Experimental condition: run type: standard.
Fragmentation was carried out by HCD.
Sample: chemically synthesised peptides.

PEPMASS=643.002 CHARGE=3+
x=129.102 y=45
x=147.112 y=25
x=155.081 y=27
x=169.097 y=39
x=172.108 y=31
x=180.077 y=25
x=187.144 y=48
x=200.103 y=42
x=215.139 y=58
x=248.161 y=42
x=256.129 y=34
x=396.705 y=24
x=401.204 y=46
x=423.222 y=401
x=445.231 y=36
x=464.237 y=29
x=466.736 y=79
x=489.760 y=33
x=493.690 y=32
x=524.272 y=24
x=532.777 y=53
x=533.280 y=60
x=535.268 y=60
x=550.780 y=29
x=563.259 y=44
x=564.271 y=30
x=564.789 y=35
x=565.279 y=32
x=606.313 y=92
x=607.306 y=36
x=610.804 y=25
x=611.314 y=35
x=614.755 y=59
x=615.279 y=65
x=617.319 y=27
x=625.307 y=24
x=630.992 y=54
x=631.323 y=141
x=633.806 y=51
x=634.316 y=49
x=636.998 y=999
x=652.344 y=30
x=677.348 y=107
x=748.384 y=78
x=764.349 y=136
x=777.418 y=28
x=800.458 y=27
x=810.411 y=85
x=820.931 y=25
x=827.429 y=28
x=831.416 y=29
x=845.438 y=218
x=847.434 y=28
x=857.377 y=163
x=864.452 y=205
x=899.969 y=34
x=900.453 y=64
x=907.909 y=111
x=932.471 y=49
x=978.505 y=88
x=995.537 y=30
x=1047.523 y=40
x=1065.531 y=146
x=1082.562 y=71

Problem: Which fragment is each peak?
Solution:
y1-H2O 129.102
y1 147.112
internal PA 169.097
a2 172.108
b2 200.103
y2 248.161
internal SPA 256.129
y9++ 423.222
y4 464.237
y10++ 466.736
b10-NH3++ 489.760
b11-H2O++ 532.777
b11-H2O++ isotope 533.280
y5 535.268
y12++ 550.780
y6 606.313
b13-NH3++ 617.319
precursor-H2O+++ 636.998
b14-H2O++ 652.344
y7 677.348
y8 748.384
y16++ 777.418
b8-NH3 810.411
y17++ 820.931
b8 827.429
b18-H2O++ 831.416
y9 845.438
y18++ 864.452
y19++ 899.969
y10 932.471
b10-NH3 978.505
b10 995.537
b11-NH3 1065.531
b11 1082.562

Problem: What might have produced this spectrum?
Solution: QASSPRLSPASPAAAASETK (near certain)